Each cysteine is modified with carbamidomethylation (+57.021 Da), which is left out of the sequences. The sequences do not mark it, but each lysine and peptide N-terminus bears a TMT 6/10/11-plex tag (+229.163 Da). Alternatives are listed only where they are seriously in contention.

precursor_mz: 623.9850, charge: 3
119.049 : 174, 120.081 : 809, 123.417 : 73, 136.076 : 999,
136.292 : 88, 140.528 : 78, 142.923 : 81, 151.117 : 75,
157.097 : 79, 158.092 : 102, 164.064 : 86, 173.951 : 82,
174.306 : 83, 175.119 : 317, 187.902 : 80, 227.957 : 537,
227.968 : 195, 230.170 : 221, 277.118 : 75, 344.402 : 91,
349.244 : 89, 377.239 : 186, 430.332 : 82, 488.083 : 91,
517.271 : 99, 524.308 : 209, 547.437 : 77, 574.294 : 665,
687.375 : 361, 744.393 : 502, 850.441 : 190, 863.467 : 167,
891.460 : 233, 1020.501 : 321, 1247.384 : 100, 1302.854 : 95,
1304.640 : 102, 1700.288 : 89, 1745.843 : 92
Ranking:
- FFYGFEYLGVQDR - secure
Mods: only the fixed ones
Elemental formula: C88[13C]4H125N18[15N]O23
Precursor mass error: +1.7 ppm
Cleavages seen: 9 of 12
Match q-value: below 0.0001
Protein's organism: Drosophila melanogaster
Residues the ladder does not order: Y7-L8, V10-D12
Peak assignments: 136.076 (imm(Y)) | 120.081 (imm(F)) | 574.294 (y_5) | 744.393 (b_4) | 687.375 (b_3) | 1020.501 (b_6) | 175.119 (y_1) | 891.460 (b_5) | 230.170 (intact tag) | 524.308 (b_2) | 850.441 (y_7) | 377.239 (b_1) | 863.467 (a_5) | 158.092 (y_1-NH3) | 517.271 (y_4) | 349.244 (a_1) | 157.097 (internal-GV) | 277.118 (internal-FE)

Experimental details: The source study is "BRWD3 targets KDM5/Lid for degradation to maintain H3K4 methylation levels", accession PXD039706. The origin of the sample is Drosophila melanogaster. The study asks how the Cul4-DDB1 substrate receptor BRWD3 controls H3K4 methylation in Drosophila. Anti-HA immunoprecipitates from embryos expressing BRWD3-HA and from Oregon-R control embryos (three biological replicates each) were TMT-labelled, pooled and analysed together to find BRWD3 interactors. Sample details: material: embryos; time: 18-24 h after egg laying; extract: anti-HA immunoprecipitation; mixed conditions: BRWD3-HA IP and Oregon-R control IP, 3 replicates each. Digestion of the proteins employed trypsin. The instrument was Orbitrap Fusion, and the fragmentation method was HCD.